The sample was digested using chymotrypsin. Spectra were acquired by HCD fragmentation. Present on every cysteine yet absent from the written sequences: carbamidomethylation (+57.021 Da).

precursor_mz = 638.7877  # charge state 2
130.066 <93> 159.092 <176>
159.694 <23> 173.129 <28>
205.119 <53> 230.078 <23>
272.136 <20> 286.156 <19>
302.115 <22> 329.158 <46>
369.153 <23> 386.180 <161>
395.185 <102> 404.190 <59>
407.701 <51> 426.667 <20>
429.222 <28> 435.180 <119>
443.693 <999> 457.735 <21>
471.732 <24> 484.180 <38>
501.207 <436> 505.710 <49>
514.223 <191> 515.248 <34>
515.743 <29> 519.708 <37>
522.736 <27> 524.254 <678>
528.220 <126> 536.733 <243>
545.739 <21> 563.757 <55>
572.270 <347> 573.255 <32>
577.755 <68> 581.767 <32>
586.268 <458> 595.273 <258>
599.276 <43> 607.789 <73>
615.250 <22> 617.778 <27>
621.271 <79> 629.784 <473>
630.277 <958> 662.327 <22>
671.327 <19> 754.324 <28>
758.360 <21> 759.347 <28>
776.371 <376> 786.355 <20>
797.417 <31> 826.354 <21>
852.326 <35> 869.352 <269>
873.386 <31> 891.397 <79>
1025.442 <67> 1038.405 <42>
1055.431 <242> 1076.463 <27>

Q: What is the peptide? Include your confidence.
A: NDRDNRDWVS
Conf.: confident, 99%

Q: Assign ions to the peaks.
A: b7^2+ = 443.693 | prec-NH3^2+ = 630.277 | y8^2+ = 524.254 | prec-H2O^2+ = 629.784 | b9^2+ = 586.268 | b4 = 501.207 | y6 = 776.371 | b7-NH3 = 869.352 | b8^2+ = 536.733 | b8-NH3 = 1055.431 | immonium W = 159.092 | b3 = 386.180 | b8-NH3^2+ = 528.220 | b7-NH3^2+ = 435.180 | y7 = 891.397 | b9-NH3^2+ = 577.755 | y2 = 205.119 | b4-NH3 = 484.180 | y8-H2O^2+ = 515.248 | y9-NH3^2+ = 573.255 | y9^2+ = 581.767 | y7-H2O = 873.386 | y8-NH3^2+ = 515.743 | b6-NH3 = 754.324 | y6-NH3 = 759.347 | b2 = 230.078 | b3-NH3 = 369.153 | int. DW = 302.115 | y5 = 662.327 | b5 = 615.250 | y6-H2O = 758.360 | int. DR = 272.136 | int. WV = 286.156

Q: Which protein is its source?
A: Uromodulin (UMOD, P07911), residues 370 to 379.

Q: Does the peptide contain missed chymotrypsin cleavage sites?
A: The sequence shows 1: after W8.